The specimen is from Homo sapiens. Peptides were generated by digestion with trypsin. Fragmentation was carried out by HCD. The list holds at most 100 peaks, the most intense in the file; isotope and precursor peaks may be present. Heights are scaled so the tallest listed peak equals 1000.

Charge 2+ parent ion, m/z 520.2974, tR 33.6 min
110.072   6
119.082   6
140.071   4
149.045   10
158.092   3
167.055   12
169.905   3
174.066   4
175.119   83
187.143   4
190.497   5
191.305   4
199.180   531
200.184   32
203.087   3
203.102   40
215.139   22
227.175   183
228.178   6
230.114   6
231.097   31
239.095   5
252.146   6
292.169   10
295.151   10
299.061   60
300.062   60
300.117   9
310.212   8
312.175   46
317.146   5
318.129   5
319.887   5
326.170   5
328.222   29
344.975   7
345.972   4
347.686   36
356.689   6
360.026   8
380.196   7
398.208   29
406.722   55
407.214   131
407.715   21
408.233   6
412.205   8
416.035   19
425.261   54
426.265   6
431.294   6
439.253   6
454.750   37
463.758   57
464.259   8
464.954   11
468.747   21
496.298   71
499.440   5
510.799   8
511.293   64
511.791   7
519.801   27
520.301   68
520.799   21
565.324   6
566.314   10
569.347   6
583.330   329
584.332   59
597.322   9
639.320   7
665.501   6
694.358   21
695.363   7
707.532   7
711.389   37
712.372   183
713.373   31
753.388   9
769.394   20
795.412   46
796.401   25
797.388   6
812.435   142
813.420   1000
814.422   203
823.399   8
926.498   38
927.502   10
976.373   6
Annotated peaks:
175.119	y1 +R
312.175	y2 +H
425.261	y3 +L
496.298	y4 +A
583.330	y5 +S
292.169	y5++
712.372	y6 +Q(deam)
356.689	y6++
813.420	y7 +T
407.214	y7++
926.498	y8 +I
463.758	y8++
227.175	b2 +LI
328.222	b3 +T
158.092	y1-NH3
295.151	y2-NH3
408.233	y3-NH3
565.324	y5-H2O
694.358	y6-H2O
347.686	y6-H2O++
795.412	y7-H2O
398.208	y7-H2O++
454.750	y8-H2O++
310.212	b3-H2O
439.253	b4-H2O
597.322	b6-H2O
711.389	b7-NH3
199.180	a2
511.293	precursor-H2O++
520.301	precursor++
187.143	int. IT-CO
203.102	int. TQ(deam)-CO
215.139	int. IT
231.097	int. TQ(deam)
300.117	int. TQ(deam)S-H2O
318.129	int. TQ(deam)S
110.072	imm(H)
200.184	a2 isotope
228.178	b2 isotope
407.715	y7++ isotope
426.265	y3 isotope
464.259	y8++ isotope
511.791	precursor-H2O++ isotope
520.799	precursor++ isotope
584.332	y5 isotope
695.363	y6-H2O isotope
713.373	y6 isotope
814.422	y7 isotope
927.502	y8 isotope
Peptide candidates:
1. LITQ(deam)SALHR (99%)
Formula: C45H78N14O14
Theoretical neutral mass: 1038.5822 Da
Error: -1.9 ppm
Explained intensity: 85%
Bonds covered: 8 of 8
Stretches of unproven order: none